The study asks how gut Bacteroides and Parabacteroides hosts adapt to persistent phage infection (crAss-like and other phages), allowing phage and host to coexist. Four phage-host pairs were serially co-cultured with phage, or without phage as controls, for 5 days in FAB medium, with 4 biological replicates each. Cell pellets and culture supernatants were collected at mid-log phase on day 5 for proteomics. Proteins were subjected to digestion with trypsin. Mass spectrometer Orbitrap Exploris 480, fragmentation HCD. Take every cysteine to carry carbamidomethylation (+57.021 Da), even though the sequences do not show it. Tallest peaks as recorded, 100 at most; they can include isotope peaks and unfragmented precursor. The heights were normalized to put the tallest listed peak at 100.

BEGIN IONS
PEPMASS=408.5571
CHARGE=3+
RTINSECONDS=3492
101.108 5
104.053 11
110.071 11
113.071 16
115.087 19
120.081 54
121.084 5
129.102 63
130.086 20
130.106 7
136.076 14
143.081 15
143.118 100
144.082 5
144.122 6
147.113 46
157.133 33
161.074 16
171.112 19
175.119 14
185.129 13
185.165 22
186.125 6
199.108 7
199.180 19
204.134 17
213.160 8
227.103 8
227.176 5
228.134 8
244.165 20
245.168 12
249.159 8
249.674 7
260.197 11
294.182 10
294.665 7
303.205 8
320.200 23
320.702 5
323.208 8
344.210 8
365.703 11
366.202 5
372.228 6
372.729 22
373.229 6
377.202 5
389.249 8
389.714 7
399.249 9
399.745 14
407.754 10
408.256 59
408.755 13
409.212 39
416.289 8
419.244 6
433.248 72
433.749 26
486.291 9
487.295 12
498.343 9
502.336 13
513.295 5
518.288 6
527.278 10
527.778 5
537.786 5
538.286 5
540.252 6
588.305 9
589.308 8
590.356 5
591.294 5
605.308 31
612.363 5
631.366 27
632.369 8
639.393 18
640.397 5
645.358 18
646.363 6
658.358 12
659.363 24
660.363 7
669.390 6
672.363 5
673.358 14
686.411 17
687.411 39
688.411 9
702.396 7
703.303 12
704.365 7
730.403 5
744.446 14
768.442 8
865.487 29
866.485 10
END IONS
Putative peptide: GLGMPEHLITR
Confidence: high, 99%
Chemical formula: C53H90N16O15S
Mass error: +0.2 ppm
Matched intensity: 28%
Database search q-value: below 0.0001
Neutral mass: 1222.649 Da
Order not fixed by the main ion series: G1-L2, I9-T10
Explained peaks: 143.118 [a2] | 433.248 [y7++] | 865.487 [y7] | 433.749 [y7++ isotope] | 320.200 [y5++] | 171.112 [b2] | 639.393 [y5] | 175.119 [y1] | 502.336 [y4] | 104.053 [Imm-M] | 110.071 [Imm-H] | 527.278 [y9++] | 866.485 [y7 isotope] | 228.134 [b3] | 389.249 [y3] | 768.442 [y6] | 144.122 [a2 isotope] | 186.125 [y3-H2O++] | 372.228 [y3-NH3] | 527.778 [y9++ isotope] | 320.702 [y5++ isotope] | 640.397 [y5 isotope]